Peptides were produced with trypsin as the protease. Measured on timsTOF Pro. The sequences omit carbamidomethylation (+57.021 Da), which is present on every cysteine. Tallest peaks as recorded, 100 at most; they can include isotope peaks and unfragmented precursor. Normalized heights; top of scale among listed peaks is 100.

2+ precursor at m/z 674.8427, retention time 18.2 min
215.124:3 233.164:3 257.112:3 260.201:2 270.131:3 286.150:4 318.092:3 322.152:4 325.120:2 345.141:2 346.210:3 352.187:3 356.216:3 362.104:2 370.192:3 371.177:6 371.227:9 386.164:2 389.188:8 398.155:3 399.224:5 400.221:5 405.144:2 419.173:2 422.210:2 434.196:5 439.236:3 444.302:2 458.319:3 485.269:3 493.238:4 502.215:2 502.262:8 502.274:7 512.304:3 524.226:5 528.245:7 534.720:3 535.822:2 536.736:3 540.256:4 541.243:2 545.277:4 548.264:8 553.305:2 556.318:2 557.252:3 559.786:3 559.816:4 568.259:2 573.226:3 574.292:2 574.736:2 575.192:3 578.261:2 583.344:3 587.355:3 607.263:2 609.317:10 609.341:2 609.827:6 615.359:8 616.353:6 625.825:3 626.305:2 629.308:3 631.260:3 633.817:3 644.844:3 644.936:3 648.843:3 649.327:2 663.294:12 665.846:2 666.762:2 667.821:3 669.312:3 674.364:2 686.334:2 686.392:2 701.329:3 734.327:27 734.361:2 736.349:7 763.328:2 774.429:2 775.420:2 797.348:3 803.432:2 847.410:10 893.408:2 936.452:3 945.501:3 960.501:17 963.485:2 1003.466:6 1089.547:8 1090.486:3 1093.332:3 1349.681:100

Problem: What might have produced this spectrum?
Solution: MKELIADSDAAGK
How sure: high
Other contenders: none close

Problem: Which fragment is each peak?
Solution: 346.21 [y4], 548.26 [y6], 663.29 [y7], 734.33 [y8], 847.41 [y9], 960.50 [y10], 1089.55 [y11], 545.28 [y11 2+], 609.32 [y12 2+], 389.19 [b3], 502.27 [b4], 615.36 [b5], 686.39 [b6], 1003.47 [b9], 371.18 [b3-H2O], 493.24 [b9-H2O 2+], 587.36 [a5], 665.85 [precursor-H2O 2+], 318.09 [int(DSD)], 345.14 [int(SDAA)], 356.22 [int(ELI)], 371.23 [int(KEL)]